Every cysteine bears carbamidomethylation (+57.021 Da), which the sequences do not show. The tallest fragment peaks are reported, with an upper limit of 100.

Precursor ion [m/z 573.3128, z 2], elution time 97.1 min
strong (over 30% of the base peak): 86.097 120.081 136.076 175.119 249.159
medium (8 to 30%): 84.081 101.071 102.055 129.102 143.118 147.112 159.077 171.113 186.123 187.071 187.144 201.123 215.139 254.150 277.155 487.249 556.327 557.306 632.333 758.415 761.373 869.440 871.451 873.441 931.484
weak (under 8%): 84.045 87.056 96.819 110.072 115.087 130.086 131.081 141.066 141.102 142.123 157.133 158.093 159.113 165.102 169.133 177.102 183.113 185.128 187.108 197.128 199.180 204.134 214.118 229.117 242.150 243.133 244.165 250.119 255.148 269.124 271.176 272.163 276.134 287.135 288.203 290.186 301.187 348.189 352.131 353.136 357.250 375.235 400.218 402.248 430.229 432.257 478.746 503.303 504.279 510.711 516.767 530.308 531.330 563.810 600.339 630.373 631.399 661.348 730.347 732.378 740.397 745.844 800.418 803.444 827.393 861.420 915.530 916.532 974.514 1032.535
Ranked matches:
  LTGLEQESLR, 99%
Modified residues: none
Elemental formula: C48H84N14O18
Matched intensity: 35%
Backbone bonds with an ion: 9 of 9
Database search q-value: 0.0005
Stretches of unproven order: none
Peak labels: 175.119 -> y1+, 288.203 -> y2+, 375.235 -> y3+, 504.279 -> y4+, 632.333 -> y5+, 761.373 -> y6+, 931.484 -> y8+, 1032.535 -> y9+, 516.767 -> y9++, 215.139 -> b2+, 272.163 -> b3+, 158.093 -> y1-NH3+, 271.176 -> y2-NH3+, 487.249 -> y4-NH3+, 197.128 -> b2-H2O+, 254.150 -> b3-H2O+, 187.144 -> a2+, 244.165 -> a3+, 84.045 -> imm(E-H2O), 86.097 -> imm(L/I), 101.071 -> imm(Q), 102.055 -> imm(E)

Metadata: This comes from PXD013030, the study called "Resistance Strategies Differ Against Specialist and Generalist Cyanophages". Conditions of this sample: organism: Synechococcus; treatment: uninfected. Digestion was done with trypsin. Instrument: Q Exactive; fragmentation: HCD.